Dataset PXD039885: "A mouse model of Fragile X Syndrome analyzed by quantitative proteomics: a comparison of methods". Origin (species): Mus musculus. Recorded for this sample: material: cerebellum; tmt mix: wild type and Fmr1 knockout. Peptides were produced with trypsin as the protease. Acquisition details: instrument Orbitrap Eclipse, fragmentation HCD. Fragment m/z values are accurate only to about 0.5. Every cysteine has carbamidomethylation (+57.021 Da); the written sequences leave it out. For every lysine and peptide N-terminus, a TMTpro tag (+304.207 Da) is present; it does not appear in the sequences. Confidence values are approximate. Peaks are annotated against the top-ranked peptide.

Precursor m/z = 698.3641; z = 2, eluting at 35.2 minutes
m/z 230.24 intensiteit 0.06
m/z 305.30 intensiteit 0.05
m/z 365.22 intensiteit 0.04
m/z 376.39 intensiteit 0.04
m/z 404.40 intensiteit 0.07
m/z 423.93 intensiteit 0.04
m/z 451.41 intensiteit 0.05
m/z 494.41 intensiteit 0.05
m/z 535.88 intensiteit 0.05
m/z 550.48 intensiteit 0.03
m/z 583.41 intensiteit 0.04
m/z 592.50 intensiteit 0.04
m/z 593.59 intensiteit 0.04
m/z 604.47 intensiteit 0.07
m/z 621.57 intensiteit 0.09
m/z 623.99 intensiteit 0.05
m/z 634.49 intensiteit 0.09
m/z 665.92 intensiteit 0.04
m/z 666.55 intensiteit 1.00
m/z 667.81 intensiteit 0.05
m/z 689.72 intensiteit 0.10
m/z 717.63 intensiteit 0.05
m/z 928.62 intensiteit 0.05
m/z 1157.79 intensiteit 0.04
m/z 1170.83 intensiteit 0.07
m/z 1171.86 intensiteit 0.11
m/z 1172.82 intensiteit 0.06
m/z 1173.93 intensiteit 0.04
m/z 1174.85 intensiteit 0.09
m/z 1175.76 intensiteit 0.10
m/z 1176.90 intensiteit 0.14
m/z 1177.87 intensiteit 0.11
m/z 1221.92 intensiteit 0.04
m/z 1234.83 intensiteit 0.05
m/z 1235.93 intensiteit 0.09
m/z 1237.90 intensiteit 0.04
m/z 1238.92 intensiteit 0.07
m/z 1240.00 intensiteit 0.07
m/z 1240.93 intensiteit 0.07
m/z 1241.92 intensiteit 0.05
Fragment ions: 604.47 = b3 +VAE; 717.63 = b4 +I; 1221.92 = b8; 376.39 = a1; 689.72 = precursor-H2O(2+)
Leading candidate: VAEIM(+15.99)QNDR
P(correct): 0.90
Not ruled out: none found
PTMs: oxidation on M5
Matched intensity: 9%
Neutral mass: 1394.714 Da